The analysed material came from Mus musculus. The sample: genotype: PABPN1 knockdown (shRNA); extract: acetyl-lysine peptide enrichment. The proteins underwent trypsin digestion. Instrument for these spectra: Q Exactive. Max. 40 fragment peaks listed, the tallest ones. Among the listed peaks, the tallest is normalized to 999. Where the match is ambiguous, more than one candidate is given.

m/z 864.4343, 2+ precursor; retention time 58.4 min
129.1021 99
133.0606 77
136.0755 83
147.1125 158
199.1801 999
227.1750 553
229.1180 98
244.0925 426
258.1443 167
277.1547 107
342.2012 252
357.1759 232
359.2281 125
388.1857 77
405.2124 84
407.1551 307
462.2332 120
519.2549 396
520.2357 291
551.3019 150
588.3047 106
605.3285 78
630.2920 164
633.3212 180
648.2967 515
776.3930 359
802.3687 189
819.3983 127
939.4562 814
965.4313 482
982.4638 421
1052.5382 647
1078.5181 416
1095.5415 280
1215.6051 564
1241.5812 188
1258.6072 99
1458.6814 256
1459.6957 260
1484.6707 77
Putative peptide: ILDQYLYK[Carbamyl]EGWEK
Assignment confidence: high, 90%
Modifications: carbamylation on K8
Chemical formula: C81H118N18O24
Error: -1.5 ppm
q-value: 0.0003
Taxon: Mus musculus
Residues whose order the peaks leave open: W11-E12
Peak identities:
- y(1) +K, 147.1125
- y(3) +WE, 462.2332
- y(4) +G, 519.2549
- y(5) +E, 648.2967
- y(6) +K[Carbamyl], 819.3983
- y(7) +Y, 982.4638
- y(8) +L, 1095.5415
- y(9) +Y, 1258.6072
- b(2) +IL, 227.1750
- b(3) +D, 342.2012
- b(5) +QY, 633.3212
- y(1)-H2O, 129.1021
- y(2)-H2O, 258.1443
- y(5)-H2O, 630.2920
- y(6)-NH3, 802.3687
- y(7)-NH3, 965.4313
- y(8)-NH3, 1078.5181
- y(9)-NH3, 1241.5812
- y(11)-NH3, 1484.6707
- a(2), 199.1801
- a(5), 605.3285
- internal LD, 229.1180
- internal DQ, 244.0925
- internal YL, 277.1547
- internal LDQ, 357.1759
- internal QYL, 405.2124
- internal DQY, 407.1551
- internal LDQY, 520.2357
- imm. Y, 136.0755